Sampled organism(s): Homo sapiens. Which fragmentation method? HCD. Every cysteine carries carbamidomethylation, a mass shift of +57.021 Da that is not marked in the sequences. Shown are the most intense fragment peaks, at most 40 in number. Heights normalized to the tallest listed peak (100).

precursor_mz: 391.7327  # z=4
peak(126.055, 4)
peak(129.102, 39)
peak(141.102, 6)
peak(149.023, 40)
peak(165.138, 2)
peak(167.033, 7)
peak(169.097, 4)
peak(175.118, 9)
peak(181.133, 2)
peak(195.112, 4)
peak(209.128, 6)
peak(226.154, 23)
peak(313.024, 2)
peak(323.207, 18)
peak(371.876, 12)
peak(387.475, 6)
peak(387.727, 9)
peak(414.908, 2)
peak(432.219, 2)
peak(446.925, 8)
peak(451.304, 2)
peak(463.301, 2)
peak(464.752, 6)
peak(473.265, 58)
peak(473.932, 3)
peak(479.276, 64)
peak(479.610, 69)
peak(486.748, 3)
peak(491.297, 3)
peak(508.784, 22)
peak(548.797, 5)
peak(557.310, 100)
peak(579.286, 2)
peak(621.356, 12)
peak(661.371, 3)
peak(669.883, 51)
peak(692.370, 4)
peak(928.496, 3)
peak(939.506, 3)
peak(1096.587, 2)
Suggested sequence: KPPKPAPRRIFQE 95%
Mods: none | Formula: C72H118N22O17 | Theoretical neutral mass: 1562.9045 Da | Bonds covered: 7 of 12 | From protein: Signal-transducing adaptor protein 1 (STAP1, Q9ULZ2) | Location: 5-17 | Precursor neutral mass: 1562.902 Da | Residues whose order the peaks leave open: P7-R8, R9-E13
Matched peaks:
peak(126.055, 4) "unassigned"
peak(129.102, 39) "unassigned"
peak(141.102, 6) "internal-PA-CO"
peak(149.023, 40) "unassigned"
peak(165.138, 2) "unassigned"
peak(167.033, 7) "unassigned"
peak(169.097, 4) "internal-PA"
peak(175.118, 9) "unassigned"
peak(181.133, 2) "unassigned"
peak(195.112, 4) "internal-PP"
peak(209.128, 6) "b2-NH3"
peak(226.154, 23) "b2"
peak(313.024, 2) "unassigned"
peak(323.207, 18) "b3"
peak(371.876, 12) "y9+++"
peak(387.475, 6) "p-NH3++++"
peak(387.727, 9) "p-NH3++++ 13C"
peak(414.908, 2) "unassigned"
peak(432.219, 2) "unassigned"
peak(446.925, 8) "y11+++"
peak(451.304, 2) "b4"
peak(463.301, 2) "unassigned"
peak(464.752, 6) "y7-NH3++"
peak(473.265, 58) "y7++"
peak(473.932, 3) "unassigned"
peak(479.276, 64) "y12+++"
peak(479.610, 69) "y12+++ 13C"
peak(486.748, 3) "unassigned"
peak(491.297, 3) "internal-PPKPA"
peak(508.784, 22) "y8++"
peak(548.797, 5) "y9-NH3++"
peak(557.310, 100) "y9++"
peak(579.286, 2) "unassigned"
peak(621.356, 12) "y10++"
peak(661.371, 3) "y11-NH3++"
peak(669.883, 51) "y11++"
peak(692.370, 4) "y5"
peak(928.496, 3) "y7-NH3"
peak(939.506, 3) "unassigned"
peak(1096.587, 2) "y9-NH3"